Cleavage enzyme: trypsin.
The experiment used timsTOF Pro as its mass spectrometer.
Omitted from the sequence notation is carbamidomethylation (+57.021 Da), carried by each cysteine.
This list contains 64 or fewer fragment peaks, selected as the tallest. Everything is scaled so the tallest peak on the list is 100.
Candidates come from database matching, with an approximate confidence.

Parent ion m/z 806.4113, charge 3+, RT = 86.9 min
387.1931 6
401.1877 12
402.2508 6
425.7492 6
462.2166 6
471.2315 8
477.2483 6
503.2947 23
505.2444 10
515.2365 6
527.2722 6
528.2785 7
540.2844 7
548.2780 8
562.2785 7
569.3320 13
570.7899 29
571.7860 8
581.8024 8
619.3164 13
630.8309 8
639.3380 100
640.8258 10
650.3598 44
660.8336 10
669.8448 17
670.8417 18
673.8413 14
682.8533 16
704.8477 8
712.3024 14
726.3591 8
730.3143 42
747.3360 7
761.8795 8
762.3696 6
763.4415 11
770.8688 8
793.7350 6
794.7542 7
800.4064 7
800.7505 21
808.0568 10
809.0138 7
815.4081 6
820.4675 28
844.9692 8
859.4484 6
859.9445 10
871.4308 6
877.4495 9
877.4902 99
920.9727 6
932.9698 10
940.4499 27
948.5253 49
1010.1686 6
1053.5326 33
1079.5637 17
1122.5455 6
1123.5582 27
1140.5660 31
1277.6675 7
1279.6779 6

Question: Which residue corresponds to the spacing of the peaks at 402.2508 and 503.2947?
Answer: Delta = 101.0439; match: threonine (T) (residue mass 101.0477).

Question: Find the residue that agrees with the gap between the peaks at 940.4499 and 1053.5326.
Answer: Observed difference: 113.0827. Matching residue: leucine or isoleucine (L/I). Residue mass: 113.0841.

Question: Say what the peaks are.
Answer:
639.3380 y12 2+
877.4902 y8
948.5253 y9
650.3598 y5
730.3143 b6
1053.5326 b9
1140.5660 b10
570.7899 b10 2+
820.4675 y7
940.4499 b8
1123.5582 b10-NH3
503.2947 y4
800.7505 parent-NH3 3+
669.8448 b12 2+
1079.5637 y10
682.8533 y13 2+
673.8413 y13-H2O 2+
712.3024 b6-H2O
619.3164 b11 2+
401.1877 internal-PTMA
763.4415 y6
660.8336 b12-H2O 2+
770.8688 b14 2+
726.3591 b13-H2O 2+
761.8795 b14-H2O 2+
630.8309 y12-NH3 2+
581.8024 y11-H2O 2+
540.2844 y10 2+
562.2785 b10-NH3 2+
800.4064 parent-H2O 3+
1277.6675 y12
402.2508 y3
527.2722 b9 2+
1122.5455 b10-H2O
762.3696 b14-NH3 2+
462.2166 b8-NH3 2+

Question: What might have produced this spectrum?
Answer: NYDHSLPLLSPTMAGGLFTINR (almost certain)

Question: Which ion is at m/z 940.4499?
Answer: The identity of the m/z 940.4499 peak is b8: the first 8 residues (NYDHSLPL), charge 1+.

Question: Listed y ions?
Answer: y3, y4, y5, y6, y7, y8, y9, y10, y12 and y13.